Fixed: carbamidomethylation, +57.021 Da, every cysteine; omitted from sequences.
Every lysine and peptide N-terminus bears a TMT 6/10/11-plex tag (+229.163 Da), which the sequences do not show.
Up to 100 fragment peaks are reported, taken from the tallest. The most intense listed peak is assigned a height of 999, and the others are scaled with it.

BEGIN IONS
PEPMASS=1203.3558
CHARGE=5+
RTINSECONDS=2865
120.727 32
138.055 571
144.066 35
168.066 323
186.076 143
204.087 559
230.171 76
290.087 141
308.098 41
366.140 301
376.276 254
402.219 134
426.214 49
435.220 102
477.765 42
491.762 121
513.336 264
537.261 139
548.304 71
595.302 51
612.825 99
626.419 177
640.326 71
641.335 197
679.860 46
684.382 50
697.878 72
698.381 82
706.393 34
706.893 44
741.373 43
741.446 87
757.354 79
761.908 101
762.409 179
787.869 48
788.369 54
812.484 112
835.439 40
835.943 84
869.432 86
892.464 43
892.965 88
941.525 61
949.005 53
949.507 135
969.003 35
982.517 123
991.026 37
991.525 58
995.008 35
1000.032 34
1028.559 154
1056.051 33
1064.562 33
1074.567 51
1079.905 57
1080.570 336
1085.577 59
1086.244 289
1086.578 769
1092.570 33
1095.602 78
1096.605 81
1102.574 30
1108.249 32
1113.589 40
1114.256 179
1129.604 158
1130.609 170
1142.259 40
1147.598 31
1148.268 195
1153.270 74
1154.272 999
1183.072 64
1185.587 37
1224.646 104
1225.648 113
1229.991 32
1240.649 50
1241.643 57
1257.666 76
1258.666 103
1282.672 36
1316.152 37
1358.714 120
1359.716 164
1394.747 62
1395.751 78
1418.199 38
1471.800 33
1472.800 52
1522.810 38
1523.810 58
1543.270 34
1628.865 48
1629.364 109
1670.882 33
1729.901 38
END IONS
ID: GDTHTQILEGLQFNLTQTSEADIHK, glycosylated (about 2758 Da of glycan, composition uncertain)
Conf.: 0.90
Neutral mass: 6011.743 Da
Fragment annotation:
138.055: HexNAc fragment oxonium
144.066: HexNAc fragment oxonium
168.066: HexNAc-2H2O oxonium
186.076: HexNAc-H2O oxonium
204.087: HexNAc oxonium
230.171: intact tag
366.140: HexHexNAc oxonium
376.276: y(1)
402.219: b(2)
426.214: b(6)-H2O²⁺
435.220: b(6)²⁺
491.762: b(7)²⁺
513.336: y(2)
548.304: b(8)²⁺
612.825: b(9)²⁺
626.419: y(3)
640.326: b(4)
641.335: b(10)²⁺
679.860: y(10)²⁺
697.878: b(11)²⁺
698.381: b(11)²⁺ M+1
741.373: b(5)
741.446: y(4)
761.908: b(12)²⁺
762.409: b(12)²⁺ M+1
812.484: y(5)
835.439: b(13)²⁺
869.432: b(6)
892.464: b(14)²⁺
892.965: b(14)²⁺ M+1
941.525: y(6)
949.005: b(15)²⁺
982.517: b(7)
991.026: b(16)-NH3²⁺
991.525: b(16)-NH3²⁺ M+1
1028.559: y(7)
1080.570: y(17)²⁺
1085.577: Y0³⁺
1095.602: b(8)
1096.605: b(8) M+1
1129.604: y(8)
1130.609: y(8) M+1
1153.270: Y1³⁺
1224.646: b(9)
1225.648: b(9) M+1
1240.649: y(9)-NH3
1241.643: y(9)-NH3 M+1
1257.666: y(9)
1258.666: y(9) M+1
1358.714: y(10)
1359.716: y(10) M+1
1394.747: b(11)
1395.751: b(11) M+1
1471.800: y(11)
1472.800: y(11) M+1
1522.810: b(12)
1523.810: b(12) M+1

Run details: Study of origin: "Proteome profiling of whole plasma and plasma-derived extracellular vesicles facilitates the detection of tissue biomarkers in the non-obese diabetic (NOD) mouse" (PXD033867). Material from Mus musculus was analysed. Conditions of this sample: strain: NOD; fraction: HiRIEF fraction 02. Digestion: trypsin. The instrument in this experiment was Q Exactive HF; ions were fragmented by HCD.